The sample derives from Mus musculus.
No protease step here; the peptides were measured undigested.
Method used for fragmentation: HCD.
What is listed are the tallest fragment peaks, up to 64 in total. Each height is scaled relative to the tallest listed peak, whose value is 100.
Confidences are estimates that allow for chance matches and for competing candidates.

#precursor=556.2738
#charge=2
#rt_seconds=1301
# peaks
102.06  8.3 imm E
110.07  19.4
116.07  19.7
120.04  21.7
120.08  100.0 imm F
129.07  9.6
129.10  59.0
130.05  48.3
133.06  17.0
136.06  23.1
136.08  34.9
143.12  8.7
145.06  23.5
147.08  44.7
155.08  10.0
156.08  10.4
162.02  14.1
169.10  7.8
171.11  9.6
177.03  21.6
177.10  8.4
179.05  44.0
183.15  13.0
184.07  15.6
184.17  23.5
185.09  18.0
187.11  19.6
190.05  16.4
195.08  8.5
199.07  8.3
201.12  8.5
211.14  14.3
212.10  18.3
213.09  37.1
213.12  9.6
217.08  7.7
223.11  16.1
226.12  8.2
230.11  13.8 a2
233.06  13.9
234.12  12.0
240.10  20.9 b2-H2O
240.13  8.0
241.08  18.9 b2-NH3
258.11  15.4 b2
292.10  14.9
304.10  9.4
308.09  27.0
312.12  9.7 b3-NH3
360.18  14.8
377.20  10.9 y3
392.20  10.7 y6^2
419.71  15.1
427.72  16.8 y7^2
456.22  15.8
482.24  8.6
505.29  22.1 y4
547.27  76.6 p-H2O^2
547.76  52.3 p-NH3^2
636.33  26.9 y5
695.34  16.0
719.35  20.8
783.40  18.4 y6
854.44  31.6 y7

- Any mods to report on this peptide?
  None.

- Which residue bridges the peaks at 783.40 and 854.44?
  Spacing 71.04 -> alanine (A), residue mass 71.04.

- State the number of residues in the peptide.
  Residues: 9.

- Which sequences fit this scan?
  QEAFMKRAM - 99%